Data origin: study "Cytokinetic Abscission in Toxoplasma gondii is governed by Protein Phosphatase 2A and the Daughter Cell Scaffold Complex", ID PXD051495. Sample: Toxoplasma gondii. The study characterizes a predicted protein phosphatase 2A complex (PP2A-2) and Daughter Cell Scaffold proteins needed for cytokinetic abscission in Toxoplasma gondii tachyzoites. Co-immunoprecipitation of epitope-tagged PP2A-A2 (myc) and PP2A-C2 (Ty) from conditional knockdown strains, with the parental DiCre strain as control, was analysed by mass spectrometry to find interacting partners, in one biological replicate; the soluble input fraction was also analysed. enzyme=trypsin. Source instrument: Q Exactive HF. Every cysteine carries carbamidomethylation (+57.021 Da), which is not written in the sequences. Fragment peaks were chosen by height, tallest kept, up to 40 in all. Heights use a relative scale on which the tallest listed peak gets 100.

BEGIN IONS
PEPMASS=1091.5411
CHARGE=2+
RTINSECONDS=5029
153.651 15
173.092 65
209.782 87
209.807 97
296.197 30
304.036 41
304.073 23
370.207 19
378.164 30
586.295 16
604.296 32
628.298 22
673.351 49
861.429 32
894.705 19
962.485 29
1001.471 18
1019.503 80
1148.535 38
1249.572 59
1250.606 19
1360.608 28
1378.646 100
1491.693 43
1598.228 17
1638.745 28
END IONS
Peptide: ITVTEFIETEGTGSLNDVEK - 90%
Modified residues: none | Molecular formula: C94H152N22O37 | Theoretical neutral mass: 2181.0689 Da | Precursor mass error: -0.6 ppm | Cleavages seen: 8 of 19 | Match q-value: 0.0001 | Protein: Calcium-binding protein TgpCaBP (TGRH88_074190, A0A7J6K452) | Protein positions: 210-229 | Neutral mass: 2181.068 Da
Fragment annotation: b13 1378.65; y10 1019.50; y12 1249.57; b6-H2O 673.35; y14 1491.69; y11 1148.54; y5 604.30; y8 861.43; b3-H2O 296.20; internal TEF 378.16; y9 962.49; y13-H2O 1360.61; y10-H2O 1001.47